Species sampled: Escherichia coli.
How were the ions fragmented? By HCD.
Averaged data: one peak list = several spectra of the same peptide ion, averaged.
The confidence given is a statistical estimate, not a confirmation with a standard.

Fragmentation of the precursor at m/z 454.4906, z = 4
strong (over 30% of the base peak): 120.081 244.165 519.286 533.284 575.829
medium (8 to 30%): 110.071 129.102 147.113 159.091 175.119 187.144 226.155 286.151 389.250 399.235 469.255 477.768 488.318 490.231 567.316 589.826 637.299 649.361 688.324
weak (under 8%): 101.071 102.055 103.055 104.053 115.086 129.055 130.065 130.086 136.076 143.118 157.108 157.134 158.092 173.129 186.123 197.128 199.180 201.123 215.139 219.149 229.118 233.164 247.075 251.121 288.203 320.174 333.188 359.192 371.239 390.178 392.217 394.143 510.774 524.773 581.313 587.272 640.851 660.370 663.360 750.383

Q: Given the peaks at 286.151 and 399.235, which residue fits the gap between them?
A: The gap equals 113.084 and corresponds to leucine or isoleucine (L/I), which has a residue mass of 113.084.

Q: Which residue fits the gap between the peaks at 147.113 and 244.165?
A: The distance between the peaks is 97.052, which fits the residue mass of proline (P), 97.053.

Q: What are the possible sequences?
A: REIPMRPGQLFMDPK
P(correct): 99%
Other possibilities: none

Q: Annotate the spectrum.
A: 244.165 y2, 533.284 b9++, 120.081 immonium F, 129.102 y1-H2O, 589.826 b10++, 469.255 b8++, 147.113 y1, 226.155 y2-H2O, 286.151 b2, 399.235 b3, 637.299 y5, 490.231 y4, 392.217 b6++, 130.086 y1-NH3, 663.360 b11++, 371.239 a3, 581.313 b10-NH3++, 524.773 b9-NH3++, 101.071 immonium Q, 104.053 immonium M, 359.192 y3, 247.075 internal-MD, 394.143 internal-FMD, 750.383 y6, 102.055 immonium E

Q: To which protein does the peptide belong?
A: Glutamate decarboxylase alpha (gadA, P69908), residues 178 to 192; number of other genes with the same peptide: 1.

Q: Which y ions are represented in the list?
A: y1, y2, y3, y4, y5 and y6.